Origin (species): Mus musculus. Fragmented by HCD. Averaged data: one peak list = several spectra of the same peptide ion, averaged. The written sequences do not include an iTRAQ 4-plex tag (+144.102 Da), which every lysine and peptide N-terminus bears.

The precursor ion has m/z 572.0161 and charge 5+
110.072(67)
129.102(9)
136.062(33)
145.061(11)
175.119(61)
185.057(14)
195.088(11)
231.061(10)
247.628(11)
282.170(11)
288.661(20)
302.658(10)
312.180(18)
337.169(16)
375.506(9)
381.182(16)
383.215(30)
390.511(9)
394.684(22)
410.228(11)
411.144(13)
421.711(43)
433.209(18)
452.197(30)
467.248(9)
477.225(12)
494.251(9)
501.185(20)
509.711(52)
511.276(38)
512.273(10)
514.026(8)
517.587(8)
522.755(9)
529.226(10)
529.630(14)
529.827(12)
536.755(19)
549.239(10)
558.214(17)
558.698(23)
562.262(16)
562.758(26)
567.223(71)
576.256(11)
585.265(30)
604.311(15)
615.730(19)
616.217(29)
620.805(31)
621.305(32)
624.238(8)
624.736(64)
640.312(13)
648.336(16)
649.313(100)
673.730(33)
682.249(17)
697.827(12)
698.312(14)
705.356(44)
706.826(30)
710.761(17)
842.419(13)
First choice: HQGHS[+79.9663]DDDDDDGVS[+79.9663]TEHGHQAHR (probable, 85%) / HQGHS[+79.9663]DDDDDDGVST[+79.9663]EHGHQAHR (outside chance, 15%)
These differ only in where the modification sits.
Mods: phosphorylation on S5 and phosphorylation on S14
Bonds covered: 17 of 22
Order not fixed by the main ion series: S5-D7, G12-S14, T15-E16
Assigned peaks, assuming the first:
110.072(67) immonium H
129.102(9) ?
136.062(33) ?
145.061(11) ?
175.119(61) y1
185.057(14) ?
195.088(11) internal GH
231.061(10) internal DD
247.628(11) y4-NH3²⁺
282.170(11) b1
288.661(20) ?
302.658(10) b4²⁺
312.180(18) y2
337.169(16) b5-H3PO4²⁺
375.506(9) ?
381.182(16) ?
383.215(30) y3
390.511(9) ?
394.684(22) b6-H3PO4²⁺
410.228(11) b2
411.144(13) b9³⁺
421.711(43) y7²⁺
433.209(18) ?
452.197(30) b7-H3PO4²⁺
467.248(9) b3
477.225(12) y8-H2O²⁺
494.251(9) y4-NH3
501.185(20) b7²⁺
509.711(52) b8-H3PO4²⁺
511.276(38) y4
512.273(10) y4 isotope
514.026(8) ?
517.587(8) ?
522.755(9) ?
529.226(10) ?
529.630(14) ?
529.827(12) ?
536.755(19) y9²⁺
549.239(10) ?
558.214(17) ?
558.698(23) b8²⁺
562.262(16) ?
562.758(26) ?
567.223(71) b9-H3PO4²⁺
576.256(11) ?
585.265(30) ?
604.311(15) b4
615.730(19) ?
616.217(29) b9²⁺
620.805(31) y11-H3PO4²⁺
621.305(32) y11-H3PO4²⁺ isotope
624.238(8) ?
624.736(64) b10-H3PO4²⁺
640.312(13) ?
648.336(16) y5
649.313(100) y12-H3PO4²⁺
673.730(33) b10²⁺
682.249(17) b11-H3PO4²⁺
697.827(12) ?
698.312(14) y12²⁺
705.356(44) y6
706.826(30) y13-H3PO4²⁺
710.761(17) b12-H3PO4²⁺
842.419(13) y7